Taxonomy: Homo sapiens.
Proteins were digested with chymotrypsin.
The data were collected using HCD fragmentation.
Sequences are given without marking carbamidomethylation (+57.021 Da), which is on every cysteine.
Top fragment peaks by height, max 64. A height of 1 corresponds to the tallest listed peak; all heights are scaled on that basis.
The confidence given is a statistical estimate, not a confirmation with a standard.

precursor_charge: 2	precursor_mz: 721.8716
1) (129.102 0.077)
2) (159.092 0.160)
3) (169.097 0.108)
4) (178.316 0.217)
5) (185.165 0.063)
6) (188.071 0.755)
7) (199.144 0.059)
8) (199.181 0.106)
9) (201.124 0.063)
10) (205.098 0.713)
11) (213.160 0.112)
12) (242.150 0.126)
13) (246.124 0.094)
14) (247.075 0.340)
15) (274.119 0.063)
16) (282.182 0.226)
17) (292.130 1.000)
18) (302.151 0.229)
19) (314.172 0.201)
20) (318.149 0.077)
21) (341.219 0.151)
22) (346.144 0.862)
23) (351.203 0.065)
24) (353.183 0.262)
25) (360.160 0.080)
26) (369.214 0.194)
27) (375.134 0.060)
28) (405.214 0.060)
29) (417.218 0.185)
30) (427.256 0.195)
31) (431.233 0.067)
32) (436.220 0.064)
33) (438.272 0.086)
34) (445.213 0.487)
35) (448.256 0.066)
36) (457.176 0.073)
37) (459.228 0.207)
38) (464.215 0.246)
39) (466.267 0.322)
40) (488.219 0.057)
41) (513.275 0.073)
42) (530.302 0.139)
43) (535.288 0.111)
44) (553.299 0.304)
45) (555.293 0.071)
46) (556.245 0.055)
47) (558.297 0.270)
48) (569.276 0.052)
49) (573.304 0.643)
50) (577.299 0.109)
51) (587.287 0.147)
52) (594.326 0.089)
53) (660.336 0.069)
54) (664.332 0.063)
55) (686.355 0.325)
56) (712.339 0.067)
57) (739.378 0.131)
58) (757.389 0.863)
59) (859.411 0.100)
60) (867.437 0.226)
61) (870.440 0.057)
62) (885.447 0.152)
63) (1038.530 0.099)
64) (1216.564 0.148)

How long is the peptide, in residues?
It contains 13 residues.

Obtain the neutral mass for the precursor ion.
Neutral mass: 1441.729 Da; formula: (m/z − 1.00728) × 2.

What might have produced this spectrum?
MDVVLQPSPALSW, 0.99

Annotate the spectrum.
205.098  y1 +W
292.130  y2 +S
405.214  y3 +L
573.304  y5 +PA
660.336  y6 +S
757.389  y7 +P
885.447  y8 +Q
247.075  b2 +MD
346.144  b3 +V
445.213  b4 +V
558.297  b5 +L
686.355  b6 +Q
870.440  b8 +PS
1038.530  b10 +PA
274.119  y2-H2O
555.293  y5-H2O
739.378  y7-H2O
867.437  y8-H2O
318.149  a3
417.218  a4
530.302  a5
169.097  internal-PA
185.165  internal-VL-CO
199.144  internal-VV
201.124  internal-LS
213.160  internal-VL
242.150  internal-LQ
282.182  internal-PAL
314.172  internal-DVV
341.219  internal-VLQ
353.183  internal-PSPA
369.214  internal-SPAL
427.256  internal-DVVL
438.272  internal-VLQP
466.267  internal-PSPAL
553.299  internal-PSPALS
159.092  imm. W

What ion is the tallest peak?
The ion y2 accounts for m/z 292.130: the last 2 residues (SW), charge 1+.

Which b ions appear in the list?
b2, b3, b4, b5, b6, b8 and b10.

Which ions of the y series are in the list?
y1, y2, y3, y5, y6, y7 and y8.

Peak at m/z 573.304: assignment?
m/z 573.304 is y5: the last 5 residues (PALSW), charge 1+.